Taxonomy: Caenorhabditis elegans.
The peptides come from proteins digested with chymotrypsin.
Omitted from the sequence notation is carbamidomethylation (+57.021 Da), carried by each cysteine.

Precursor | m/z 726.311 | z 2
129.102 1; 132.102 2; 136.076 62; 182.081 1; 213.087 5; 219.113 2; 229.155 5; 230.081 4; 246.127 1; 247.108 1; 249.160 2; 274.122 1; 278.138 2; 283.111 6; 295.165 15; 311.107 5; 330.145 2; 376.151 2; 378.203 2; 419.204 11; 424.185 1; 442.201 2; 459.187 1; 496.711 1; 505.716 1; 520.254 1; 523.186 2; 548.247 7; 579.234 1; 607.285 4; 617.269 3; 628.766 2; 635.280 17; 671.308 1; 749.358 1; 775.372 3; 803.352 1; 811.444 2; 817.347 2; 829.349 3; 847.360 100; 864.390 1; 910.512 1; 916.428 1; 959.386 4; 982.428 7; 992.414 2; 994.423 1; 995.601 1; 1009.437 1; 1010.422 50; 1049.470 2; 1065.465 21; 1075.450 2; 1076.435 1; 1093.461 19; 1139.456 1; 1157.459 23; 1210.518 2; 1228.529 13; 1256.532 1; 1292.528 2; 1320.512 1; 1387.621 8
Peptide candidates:
- RFDESPDYM[Oxidation]YL (99%)
PTMs: oxidation on M9
Molecular formula: C65H90N14O22S
Calculated mass: 1450.6075 Da
Explained intensity: 79%
Bond coverage: 7 of 10
Species: Caenorhabditis elegans
Neutral mass: 1450.607 Da
Order not fixed by the main ion series: R1-D3, P6-D7
Fragment ions:
y1 132.102
y2 295.165
y3 442.201
y6 817.347
b3 419.204
b4 548.247
b5 635.280
b7 847.360
b7++ 424.185
b8 1010.422
b8++ 505.716
b9 1157.459
b9++ 579.234
b10 1320.512
y3-CH4SO 378.203
b5-H2O 617.269
b7-H2O 829.349
b8-H2O 992.414
b8-H2O++ 496.711
b9-CH4SO 1093.461
b9-H2O 1139.456
b10-CH4SO 1256.532
a4 520.254
a5 607.285
a8 982.428
a10 1292.528
int(PD) 213.087
int(YM[Oxidation]-CO) 283.111
int(YM[Oxidation]) 311.107
int(PDY) 376.151
int(PDYM[Oxidation]) 523.186
imm(Y) 136.076